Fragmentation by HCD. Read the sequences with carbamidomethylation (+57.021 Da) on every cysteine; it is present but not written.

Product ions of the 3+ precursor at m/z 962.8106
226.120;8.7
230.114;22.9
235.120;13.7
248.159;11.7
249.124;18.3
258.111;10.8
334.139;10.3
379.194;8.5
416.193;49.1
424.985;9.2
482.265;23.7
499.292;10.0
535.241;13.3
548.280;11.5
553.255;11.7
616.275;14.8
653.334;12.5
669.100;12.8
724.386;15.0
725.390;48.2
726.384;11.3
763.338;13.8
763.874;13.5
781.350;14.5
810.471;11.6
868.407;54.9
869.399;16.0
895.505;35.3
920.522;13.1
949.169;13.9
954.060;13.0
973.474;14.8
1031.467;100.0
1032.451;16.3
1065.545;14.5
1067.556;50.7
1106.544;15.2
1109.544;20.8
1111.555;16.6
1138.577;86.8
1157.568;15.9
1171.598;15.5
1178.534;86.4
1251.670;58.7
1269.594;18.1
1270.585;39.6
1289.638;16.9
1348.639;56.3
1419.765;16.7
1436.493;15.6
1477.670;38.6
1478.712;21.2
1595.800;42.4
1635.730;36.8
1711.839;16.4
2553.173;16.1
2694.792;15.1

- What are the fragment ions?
  416.19 (y3+ +PHY); 553.26 (y4+ +H); 781.35 (y6+ +EV); 868.41 (y7+ +S); 1031.47 (y8+ +Y); 1178.53 (y9+ +F); 1348.64 (y11+ +GL); 1477.67 (y12+ +E); 1635.73 (y14+ +SA); 725.39 (b6+); 895.51 (b8+ +GL); 1067.56 (b10+ +GD); 1138.58 (b11+ +A); 1251.67 (b12+ +I); 1595.80 (b16+); 535.24 (y4-H2O+); 763.34 (y6-H2O+); 1109.54 (b21-NH3++); 235.12 (internal HP); 258.11 (internal AEG)

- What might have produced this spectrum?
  {"[Carbamyl]-DPIRTVGLGDAISAEGLFYSEVHPHY": "99%"}

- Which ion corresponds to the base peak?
  m/z: 1031.467 | Ion: y8+ | Description: the last 8 residues (YSEVHPHY), charge 1+

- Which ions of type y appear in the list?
  y3, y4, y6, y7, y8, y9, y11, y12 and y14.

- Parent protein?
  ADP-dependent glucokinase (ADPGK, Q9BRR6), residues 472 to 497.